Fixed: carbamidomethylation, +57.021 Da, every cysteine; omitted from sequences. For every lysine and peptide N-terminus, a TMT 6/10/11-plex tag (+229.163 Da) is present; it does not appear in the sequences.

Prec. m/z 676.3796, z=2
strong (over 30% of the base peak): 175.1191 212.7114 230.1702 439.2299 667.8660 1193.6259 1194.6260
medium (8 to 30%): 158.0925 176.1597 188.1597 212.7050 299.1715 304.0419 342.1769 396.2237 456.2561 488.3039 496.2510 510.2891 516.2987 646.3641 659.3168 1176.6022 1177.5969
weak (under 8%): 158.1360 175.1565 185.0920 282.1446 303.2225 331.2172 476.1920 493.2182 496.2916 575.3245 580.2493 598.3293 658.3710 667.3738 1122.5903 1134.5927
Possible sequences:
1) KNASCGTR	0.98
PTMs: only the fixed ones
Molecular formula: C49[13C]8H100N16[15N]2O17S
Calculated monoisotopic mass: 1350.7444 Da
Precursor error: +0.2 ppm
Bond coverage: 4 of 7
Protein's organism: Mus musculus
Observed mass: 1350.745 Da
Stretches of unproven order: K1-A3, G6-T7
Assignments: y1-NH3 at 158.0925 | y1 at 175.1191 | cleaved tag at 230.1702 | y4-NH3 at 476.1920 | y4 at 493.2182 | b5++ at 510.2891 | y5 at 580.2493 | precursor-H2O++ at 667.3738 | precursor-NH3++ at 667.8660

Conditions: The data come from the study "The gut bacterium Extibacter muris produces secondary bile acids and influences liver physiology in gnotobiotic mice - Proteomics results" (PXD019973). Sample organism: Mus musculus. Peptides were generated by digestion with trypsin. Spectrometer: Q Exactive HF.